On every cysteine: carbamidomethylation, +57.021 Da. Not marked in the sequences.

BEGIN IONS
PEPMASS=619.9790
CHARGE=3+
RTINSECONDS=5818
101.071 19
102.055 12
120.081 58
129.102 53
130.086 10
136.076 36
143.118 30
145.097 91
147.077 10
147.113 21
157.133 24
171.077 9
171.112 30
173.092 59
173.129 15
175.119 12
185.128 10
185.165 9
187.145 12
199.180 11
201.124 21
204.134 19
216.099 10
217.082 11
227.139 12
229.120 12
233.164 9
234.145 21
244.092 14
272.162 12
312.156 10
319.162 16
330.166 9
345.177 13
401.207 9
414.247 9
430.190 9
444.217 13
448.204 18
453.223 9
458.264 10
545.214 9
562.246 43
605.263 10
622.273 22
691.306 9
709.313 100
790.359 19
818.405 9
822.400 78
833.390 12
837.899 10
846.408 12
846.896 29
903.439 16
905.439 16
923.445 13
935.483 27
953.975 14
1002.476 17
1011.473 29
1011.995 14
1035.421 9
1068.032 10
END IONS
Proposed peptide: TDKIYNTSIIFNEDGK
P(correct): 0.99
PTMs: none
Elemental formula: C82H128N20O29
Cleavages seen: 11 of 15
Residues the ladder does not order: T1-D2, Y5-S8
Labelled peaks: [(147.113, "y1"), (204.134, "y2"), (319.162, "y3"), (448.204, "y4"), (562.246, "y5"), (709.313, "y6"), (822.400, "y7"), (935.483, "y8"), (217.082, "b2"), (345.177, "b3"), (173.092, "b3 2+"), (458.264, "b4"), (923.445, "b8"), (129.102, "y1-H2O"), (130.086, "y1-NH3"), (430.190, "y4-H2O"), (691.306, "y6-H2O"), (818.405, "b7-H2O"), (905.439, "b8-H2O"), (453.223, "b8-H2O 2+"), (173.129, "int(SI-CO)"), (201.124, "int(SI)"), (216.099, "int(NT)"), (244.092, "int(NE)"), (102.055, "imm(E)"), (120.081, "imm(F)"), (136.076, "imm(Y)")]

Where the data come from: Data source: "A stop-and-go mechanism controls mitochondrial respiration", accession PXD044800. Derived from Saccharomyces cerevisiae. The proteins underwent trypsin digestion. Acquisition instrument: Orbitrap Exploris 480.